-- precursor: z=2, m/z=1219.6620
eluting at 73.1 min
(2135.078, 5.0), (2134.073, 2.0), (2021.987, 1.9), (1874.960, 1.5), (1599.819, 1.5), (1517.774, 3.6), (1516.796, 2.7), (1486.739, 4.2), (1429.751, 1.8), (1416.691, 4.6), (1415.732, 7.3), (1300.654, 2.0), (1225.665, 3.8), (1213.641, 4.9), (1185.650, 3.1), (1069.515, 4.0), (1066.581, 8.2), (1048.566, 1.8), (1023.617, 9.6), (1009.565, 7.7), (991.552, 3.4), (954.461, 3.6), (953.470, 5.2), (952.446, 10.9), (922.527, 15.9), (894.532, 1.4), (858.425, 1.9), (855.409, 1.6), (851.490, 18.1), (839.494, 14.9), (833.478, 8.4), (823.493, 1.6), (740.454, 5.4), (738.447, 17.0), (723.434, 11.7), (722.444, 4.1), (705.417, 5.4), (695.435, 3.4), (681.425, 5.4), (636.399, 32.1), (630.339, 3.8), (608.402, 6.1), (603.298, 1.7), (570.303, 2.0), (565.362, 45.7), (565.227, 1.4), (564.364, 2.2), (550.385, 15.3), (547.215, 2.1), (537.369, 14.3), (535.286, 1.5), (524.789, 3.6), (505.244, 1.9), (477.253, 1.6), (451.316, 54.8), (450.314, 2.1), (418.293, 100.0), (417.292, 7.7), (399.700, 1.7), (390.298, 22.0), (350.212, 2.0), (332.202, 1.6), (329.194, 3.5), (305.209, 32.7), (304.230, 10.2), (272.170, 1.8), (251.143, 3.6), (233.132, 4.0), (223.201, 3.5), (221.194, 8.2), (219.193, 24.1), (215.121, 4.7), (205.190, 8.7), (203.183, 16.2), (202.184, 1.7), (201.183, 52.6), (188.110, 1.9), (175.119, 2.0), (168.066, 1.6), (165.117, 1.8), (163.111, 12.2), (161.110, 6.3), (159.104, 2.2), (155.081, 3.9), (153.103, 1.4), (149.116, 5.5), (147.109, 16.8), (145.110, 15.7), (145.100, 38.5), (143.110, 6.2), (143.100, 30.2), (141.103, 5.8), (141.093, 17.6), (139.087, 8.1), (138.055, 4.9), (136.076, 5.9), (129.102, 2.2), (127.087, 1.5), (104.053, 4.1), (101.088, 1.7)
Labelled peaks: imm. M = 104.053; whole tag = 305.209; a1 = 390.298; b1 = 418.293; y1 = 451.316; a2 = 537.369; y2 = 550.385; b2 = 565.362; a3 = 608.402; b3 = 636.399; y3 = 681.425; a4 = 695.435; b4-H2O = 705.417; b4 = 723.434; y4 = 738.447; a5 = 823.493; b5-H2O = 833.478; y5 = 839.494; b5 = 851.490; a6 = 894.532; b6 = 922.527; b7-H2O = 991.552; b7 = 1009.565; y7 = 1023.617; b8-H2O = 1048.566; b8 = 1066.581; a9 = 1185.650; b9 = 1213.641; y9 = 1225.665; y11 = 1429.751; b12 = 1486.739; y12 = 1516.796; b13 = 1599.819
Peptide call: [+304.2054]-IFASQASGFSDALTGMVK[+304.2054]
Estimated confidence: 99%
Mods: an iTRAQ 8-plex tag on the N-terminus and an iTRAQ 8-plex tag on K18
Molecular formula: C95[13C]14H176N26[15N]2O32S
Monoisotopic mass: 2437.3137 Da
Intensity explained: 52%
Bond coverage: 16 of 17
Protein match: Collagen alpha-1(XIV) chain (COL14A1, Q05707)
Protein positions: 899-916
Organism: Homo sapiens
Precursor neutral mass: 2437.309 Da

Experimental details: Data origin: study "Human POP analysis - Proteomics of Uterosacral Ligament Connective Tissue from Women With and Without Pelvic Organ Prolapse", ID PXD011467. Source organism: Homo sapiens. Experimental condition: material: uterosacral ligament connective tissue. Protein cleavage by trypsin. The mass spectrometer was Q Exactive.